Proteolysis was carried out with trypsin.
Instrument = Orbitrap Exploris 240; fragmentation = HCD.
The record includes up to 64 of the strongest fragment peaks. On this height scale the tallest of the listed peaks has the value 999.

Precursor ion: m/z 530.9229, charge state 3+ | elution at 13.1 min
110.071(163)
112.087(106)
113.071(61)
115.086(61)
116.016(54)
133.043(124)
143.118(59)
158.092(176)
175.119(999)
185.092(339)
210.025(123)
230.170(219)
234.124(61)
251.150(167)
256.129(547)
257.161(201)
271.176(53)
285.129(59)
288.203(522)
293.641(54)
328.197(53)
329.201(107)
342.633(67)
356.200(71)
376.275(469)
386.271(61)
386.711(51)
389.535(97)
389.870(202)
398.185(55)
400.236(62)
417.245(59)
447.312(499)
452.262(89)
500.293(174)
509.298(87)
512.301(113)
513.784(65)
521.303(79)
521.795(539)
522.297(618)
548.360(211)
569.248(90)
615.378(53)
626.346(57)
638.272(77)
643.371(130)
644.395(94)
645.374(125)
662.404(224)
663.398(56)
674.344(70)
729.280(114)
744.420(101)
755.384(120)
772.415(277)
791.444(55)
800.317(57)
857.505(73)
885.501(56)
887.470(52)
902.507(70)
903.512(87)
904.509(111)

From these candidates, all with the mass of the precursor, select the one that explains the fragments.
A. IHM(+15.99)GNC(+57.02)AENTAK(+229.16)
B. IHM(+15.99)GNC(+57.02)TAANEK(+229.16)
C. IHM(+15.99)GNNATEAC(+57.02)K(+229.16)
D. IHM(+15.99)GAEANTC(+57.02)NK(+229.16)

IHM(+15.99)GNC(+57.02)AENTAK(+229.16) (A). Totals of matched b and y ions: 11 for A, 6 for B, 5 for C and 3 for D.

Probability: 99%
What each peak is:
mz,ion
110.071,immonium H
133.043,immonium C(cam)
230.170,whole tag
251.150,b2
285.129,b5²⁺
376.275,y1
398.185,b3
447.312,y2
548.360,y3
569.248,b5
644.395,y4-H2O
645.374,y4-NH3
662.404,y4
729.280,b6
791.444,y5
800.317,b7